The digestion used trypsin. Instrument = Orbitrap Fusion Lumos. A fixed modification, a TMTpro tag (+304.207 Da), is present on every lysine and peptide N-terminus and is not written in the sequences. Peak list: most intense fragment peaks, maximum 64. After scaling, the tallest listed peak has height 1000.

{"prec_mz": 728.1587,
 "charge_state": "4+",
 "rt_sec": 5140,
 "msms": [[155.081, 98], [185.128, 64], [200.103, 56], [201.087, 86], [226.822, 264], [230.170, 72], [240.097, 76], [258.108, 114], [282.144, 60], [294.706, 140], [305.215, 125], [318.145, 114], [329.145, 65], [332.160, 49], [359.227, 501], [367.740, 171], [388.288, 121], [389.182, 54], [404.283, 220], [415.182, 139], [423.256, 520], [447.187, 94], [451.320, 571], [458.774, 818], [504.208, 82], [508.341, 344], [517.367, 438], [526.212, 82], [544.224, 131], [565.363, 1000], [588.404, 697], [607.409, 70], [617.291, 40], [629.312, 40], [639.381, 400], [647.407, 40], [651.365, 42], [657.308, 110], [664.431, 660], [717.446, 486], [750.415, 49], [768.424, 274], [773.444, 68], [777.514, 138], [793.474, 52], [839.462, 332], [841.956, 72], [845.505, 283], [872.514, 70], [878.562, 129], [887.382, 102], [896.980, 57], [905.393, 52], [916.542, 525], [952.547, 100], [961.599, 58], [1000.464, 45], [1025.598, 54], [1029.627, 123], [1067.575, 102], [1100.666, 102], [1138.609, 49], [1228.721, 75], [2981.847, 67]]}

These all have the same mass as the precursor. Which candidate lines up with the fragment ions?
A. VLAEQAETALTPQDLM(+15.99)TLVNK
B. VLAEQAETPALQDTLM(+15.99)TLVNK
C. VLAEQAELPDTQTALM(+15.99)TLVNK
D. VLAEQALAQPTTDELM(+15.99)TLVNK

Answer: D

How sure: very strong, 99%
Peaks accounted for: 565.36 y2; 588.40 b3; 664.43 y3; 451.32 y1; 916.54 b6; 717.45 b4; 517.37 b2; 845.51 b5; 404.28 b1; 415.18 PTTD internal; 777.51 y4; 544.22 PTTDE internal; 878.56 y5; 305.22 cleaved tag; 1029.63 b7; 258.11 EQ internal; 657.31 PTTDEL internal; 1100.67 b8; 201.09 AE internal; 240.10 EQ-H2O internal; 1228.72 b9; 329.15 AEQ internal; 185.13 LA internal; 961.60 y6-CH4SO; 200.10 QA internal; 1025.60 y6; 647.41 y3-NH3